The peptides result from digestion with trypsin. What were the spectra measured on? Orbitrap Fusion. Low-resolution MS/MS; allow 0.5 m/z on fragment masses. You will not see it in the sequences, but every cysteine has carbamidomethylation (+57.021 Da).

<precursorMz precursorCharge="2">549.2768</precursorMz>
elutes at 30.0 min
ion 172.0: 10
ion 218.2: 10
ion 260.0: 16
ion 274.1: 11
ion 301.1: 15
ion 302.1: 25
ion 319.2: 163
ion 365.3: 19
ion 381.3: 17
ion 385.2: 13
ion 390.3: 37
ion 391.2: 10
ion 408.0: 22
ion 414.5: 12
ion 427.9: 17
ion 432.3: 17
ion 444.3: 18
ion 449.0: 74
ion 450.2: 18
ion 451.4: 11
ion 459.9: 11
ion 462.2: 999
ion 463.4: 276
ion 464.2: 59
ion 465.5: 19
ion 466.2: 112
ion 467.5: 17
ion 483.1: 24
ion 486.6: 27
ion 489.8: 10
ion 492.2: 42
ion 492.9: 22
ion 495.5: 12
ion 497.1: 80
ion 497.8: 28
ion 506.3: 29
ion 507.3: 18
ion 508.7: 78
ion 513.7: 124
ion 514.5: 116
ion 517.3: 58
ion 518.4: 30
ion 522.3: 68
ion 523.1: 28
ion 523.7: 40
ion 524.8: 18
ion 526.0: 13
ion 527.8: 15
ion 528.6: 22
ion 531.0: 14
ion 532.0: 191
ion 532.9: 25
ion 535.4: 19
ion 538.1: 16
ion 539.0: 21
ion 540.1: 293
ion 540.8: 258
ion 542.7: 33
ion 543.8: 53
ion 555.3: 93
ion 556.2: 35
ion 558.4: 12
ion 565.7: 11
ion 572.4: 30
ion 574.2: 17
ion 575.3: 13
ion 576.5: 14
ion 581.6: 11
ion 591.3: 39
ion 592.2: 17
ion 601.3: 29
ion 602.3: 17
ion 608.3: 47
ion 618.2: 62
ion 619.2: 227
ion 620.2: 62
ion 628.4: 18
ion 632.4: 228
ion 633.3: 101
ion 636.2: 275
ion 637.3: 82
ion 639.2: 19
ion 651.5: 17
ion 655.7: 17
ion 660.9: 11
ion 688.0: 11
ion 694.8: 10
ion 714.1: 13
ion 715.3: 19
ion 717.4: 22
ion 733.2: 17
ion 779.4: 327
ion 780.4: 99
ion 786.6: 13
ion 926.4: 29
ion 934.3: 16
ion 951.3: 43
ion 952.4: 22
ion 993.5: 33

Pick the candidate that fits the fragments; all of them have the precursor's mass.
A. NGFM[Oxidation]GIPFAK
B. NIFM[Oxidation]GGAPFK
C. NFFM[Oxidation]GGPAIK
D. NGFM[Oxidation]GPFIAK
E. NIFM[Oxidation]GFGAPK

A; NGFM[Oxidation]GIPFAK.

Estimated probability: 99%
Fragment ions: 462.2 = y(4) | 632.4 = y(6) +GI | 779.4 = y(7) +M[Oxidation] | 390.3 = y(7) 2+ | 926.4 = y(8) +F | 492.2 = y(9) 2+ +G | 319.2 = b(3) +NGF | 466.2 = b(4) +M[Oxidation] | 636.2 = b(6) +GI | 951.3 = b(9) +PFA | 302.1 = b(3)-NH3 | 449.0 = b(4)-NH3 | 618.2 = b(6)-H2O | 619.2 = b(6)-NH3 | 608.3 = a(6) | 540.1 = p-H2O 2+ | 450.2 = b(4)-NH3 M+1 | 620.2 = b(6)-NH3 M+1 | 633.3 = y(6) M+1 | 637.3 = b(6) M+1 | 780.4 = y(7) M+1 | 952.4 = b(9) M+1